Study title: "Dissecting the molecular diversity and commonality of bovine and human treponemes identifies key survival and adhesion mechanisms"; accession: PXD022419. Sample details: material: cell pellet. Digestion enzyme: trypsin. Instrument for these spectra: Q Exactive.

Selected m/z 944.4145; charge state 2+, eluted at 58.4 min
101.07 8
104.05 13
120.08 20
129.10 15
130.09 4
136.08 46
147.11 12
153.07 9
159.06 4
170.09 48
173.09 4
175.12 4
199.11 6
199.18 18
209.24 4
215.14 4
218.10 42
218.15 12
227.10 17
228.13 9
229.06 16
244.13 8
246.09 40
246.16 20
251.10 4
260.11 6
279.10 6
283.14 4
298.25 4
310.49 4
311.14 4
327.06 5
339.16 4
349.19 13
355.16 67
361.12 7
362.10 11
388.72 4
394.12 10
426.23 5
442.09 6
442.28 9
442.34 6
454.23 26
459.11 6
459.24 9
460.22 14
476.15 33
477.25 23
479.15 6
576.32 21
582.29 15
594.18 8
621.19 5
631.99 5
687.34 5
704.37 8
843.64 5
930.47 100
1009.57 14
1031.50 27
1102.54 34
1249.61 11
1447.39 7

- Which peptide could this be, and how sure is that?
  NMDDYFATPEQVQMAK
Confidence: confident, 99%
Competing matches: -

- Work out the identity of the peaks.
  930.47 (y8), 355.16 (PEQ internal), 136.08 (Imm-Y), 218.10 (a2), 246.09 (b2), 1102.54 (y10), 476.15 (b4), 1031.50 (y9), 454.23 (PEQV internal), 477.25 (y4), 576.32 (y5), 120.08 (Imm-F), 227.10 (PE internal), 229.06 (b2-NH3), 582.29 (PEQVQ internal), 129.10 (y1-H2O), 460.22 (y4-NH3), 104.05 (Imm-M), 349.19 (y3), 218.15 (y2), 147.11 (y1), 362.10 (MDD internal), 1249.61 (y11), 394.12 (DDY internal), 228.13 (QV internal), 459.24 (y4-H2O), 704.37 (y6), 101.07 (Imm-Q), 361.12 (b3), 199.11 (TP internal), 260.11 (QM internal), 279.10 (DY internal), 459.11 (b4-NH3), 621.19 (b5-H2O), 687.34 (y6-NH3), 283.14 (YF-CO internal), 130.09 (y1-NH3), 251.10 (DY-CO internal), 173.09 (AT internal), 311.14 (YF internal)

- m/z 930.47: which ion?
  The ion y8 accounts for m/z 930.47: the last 8 residues (PEQVQMAK), charge 1+.

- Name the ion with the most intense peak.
  m/z 930.47: y8, the last 8 residues (PEQVQMAK), charge 1+.

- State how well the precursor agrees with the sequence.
  The mass error is -1.8 ppm, as the calculated m/z is 944.4162.

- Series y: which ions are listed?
  y1, y2, y3, y4, y5, y6, y8, y9, y10 and y11.